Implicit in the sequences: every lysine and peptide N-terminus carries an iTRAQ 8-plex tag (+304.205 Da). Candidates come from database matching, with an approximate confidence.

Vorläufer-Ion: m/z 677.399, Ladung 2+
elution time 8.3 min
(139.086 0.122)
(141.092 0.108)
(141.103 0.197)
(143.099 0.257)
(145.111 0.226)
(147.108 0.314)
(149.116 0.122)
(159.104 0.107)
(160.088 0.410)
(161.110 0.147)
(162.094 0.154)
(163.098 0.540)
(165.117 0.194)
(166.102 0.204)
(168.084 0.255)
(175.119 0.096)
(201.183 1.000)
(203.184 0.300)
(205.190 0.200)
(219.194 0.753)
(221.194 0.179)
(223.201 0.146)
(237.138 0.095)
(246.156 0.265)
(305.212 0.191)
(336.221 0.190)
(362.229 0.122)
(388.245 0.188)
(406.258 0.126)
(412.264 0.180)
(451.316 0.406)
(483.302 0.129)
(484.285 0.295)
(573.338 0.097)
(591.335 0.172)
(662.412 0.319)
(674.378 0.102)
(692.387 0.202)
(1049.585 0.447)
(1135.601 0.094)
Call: TGQTPNK (0.90)
Formula: C44[13C]14H100N16[15N]2O18; Intensity explained: 16%; Measured neutral mass: 1352.783 Da; Residues the ladder does not order: G2-Q3, P5-N6
Annotation: 305.212 -> whole tag, 406.258 -> b1, 451.316 -> y1, 591.335 -> b3, 662.412 -> y3, 674.378 -> b4-H2O, 692.387 -> b4

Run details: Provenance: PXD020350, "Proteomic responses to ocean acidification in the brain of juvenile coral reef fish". Sample species: Acanthochromis polyacanthus. Enzyme: trypsin. MS/MS acquired on Q Exactive HF.